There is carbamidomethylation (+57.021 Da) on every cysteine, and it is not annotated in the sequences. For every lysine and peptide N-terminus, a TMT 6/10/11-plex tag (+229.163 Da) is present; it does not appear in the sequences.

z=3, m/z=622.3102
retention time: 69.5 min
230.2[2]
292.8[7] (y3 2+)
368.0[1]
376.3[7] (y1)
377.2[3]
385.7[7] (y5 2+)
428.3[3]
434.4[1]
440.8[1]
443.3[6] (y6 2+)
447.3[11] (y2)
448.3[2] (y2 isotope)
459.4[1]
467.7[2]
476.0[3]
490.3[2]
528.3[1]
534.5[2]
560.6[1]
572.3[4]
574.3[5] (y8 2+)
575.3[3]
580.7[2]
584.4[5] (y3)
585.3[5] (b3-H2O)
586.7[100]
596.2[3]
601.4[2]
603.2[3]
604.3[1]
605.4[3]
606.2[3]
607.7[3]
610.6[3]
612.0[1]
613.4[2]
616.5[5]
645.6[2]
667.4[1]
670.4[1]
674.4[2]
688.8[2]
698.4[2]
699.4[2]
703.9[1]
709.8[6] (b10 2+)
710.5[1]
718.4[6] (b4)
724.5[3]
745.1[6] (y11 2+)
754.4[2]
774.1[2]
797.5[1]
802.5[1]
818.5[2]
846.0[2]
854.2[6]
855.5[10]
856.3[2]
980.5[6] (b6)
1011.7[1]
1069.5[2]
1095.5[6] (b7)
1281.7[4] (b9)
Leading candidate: FPEDFDDGEHAK
P(correct): 99%
Molecular formula: C78[13C]8H123N17[15N]2O27 | Mass error: +2.3 ppm | Bond coverage: 7 of 11 | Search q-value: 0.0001 | Precursor neutral mass: 1863.909 Da | Order not shown by the fragments: P2-D4, F5-D6, G8-E9

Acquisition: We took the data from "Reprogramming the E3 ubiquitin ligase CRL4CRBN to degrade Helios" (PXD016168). The specimen is from Homo sapiens. Experimental condition: run type: fraction series; strain: Jurkat; material: cells; health: T-cell acute lymphoblastic leukemia cell line; time: 4 hours; tmt channels: vehicle (DMSO) x3, ALV1 1 µM, ALV2 1 µM; fraction: 8. Proteins were digested with trypsin. Which instrument and fragmentation? Orbitrap Fusion Lumos and CID. Expect fragment mass errors of up to 0.5 m/z.